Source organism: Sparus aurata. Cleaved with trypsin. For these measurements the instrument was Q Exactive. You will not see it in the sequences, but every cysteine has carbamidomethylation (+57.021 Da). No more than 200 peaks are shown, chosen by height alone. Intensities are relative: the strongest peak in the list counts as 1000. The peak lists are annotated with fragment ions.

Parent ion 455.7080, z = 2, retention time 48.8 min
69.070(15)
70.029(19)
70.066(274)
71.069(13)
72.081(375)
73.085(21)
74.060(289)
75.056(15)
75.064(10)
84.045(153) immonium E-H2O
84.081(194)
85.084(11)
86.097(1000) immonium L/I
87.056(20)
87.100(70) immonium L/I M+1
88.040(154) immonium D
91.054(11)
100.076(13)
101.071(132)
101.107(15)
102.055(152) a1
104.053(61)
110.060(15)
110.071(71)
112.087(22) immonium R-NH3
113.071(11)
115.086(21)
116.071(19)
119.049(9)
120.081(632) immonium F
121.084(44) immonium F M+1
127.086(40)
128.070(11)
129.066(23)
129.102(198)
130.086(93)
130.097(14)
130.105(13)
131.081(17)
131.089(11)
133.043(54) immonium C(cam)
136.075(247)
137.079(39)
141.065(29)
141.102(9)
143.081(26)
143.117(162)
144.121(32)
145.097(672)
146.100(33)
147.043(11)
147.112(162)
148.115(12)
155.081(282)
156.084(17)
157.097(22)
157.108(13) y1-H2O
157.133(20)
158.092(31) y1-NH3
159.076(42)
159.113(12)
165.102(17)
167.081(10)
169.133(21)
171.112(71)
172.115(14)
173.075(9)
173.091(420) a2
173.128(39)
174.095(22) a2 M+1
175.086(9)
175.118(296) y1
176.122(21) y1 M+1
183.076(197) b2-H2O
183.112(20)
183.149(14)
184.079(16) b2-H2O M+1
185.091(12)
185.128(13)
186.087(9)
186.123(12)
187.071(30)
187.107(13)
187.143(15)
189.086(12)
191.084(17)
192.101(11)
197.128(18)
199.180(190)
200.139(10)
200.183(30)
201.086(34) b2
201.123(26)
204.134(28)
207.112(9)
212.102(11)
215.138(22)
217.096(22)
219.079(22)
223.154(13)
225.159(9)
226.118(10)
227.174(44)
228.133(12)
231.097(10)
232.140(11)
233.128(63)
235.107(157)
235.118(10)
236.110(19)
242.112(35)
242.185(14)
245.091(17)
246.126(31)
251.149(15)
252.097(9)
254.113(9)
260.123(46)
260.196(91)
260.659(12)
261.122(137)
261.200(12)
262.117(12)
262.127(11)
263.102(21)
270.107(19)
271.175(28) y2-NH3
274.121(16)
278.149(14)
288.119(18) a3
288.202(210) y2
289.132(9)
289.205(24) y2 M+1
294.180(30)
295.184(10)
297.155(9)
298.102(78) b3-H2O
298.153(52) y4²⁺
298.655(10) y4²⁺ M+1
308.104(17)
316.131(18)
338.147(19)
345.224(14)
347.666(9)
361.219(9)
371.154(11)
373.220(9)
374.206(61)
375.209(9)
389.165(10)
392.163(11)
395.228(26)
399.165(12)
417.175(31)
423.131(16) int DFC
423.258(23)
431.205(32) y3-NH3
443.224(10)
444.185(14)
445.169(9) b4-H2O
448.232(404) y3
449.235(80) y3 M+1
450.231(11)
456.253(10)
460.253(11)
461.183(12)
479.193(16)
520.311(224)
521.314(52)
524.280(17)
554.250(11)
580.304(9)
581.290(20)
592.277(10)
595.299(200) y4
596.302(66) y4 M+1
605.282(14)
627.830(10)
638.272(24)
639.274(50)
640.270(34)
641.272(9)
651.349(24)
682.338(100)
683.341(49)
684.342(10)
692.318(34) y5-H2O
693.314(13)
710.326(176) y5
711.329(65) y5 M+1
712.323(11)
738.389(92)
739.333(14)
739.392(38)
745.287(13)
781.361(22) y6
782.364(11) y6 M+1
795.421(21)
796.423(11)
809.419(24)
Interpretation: EADFCLR
How sure: 99%
Mods: only the fixed ones; Formula: C38H59N11O13S; Monoisotopic mass: 909.4015 Da; Error: -0.0 ppm; Intensity explained: 42%; Bonds covered: 6 of 6; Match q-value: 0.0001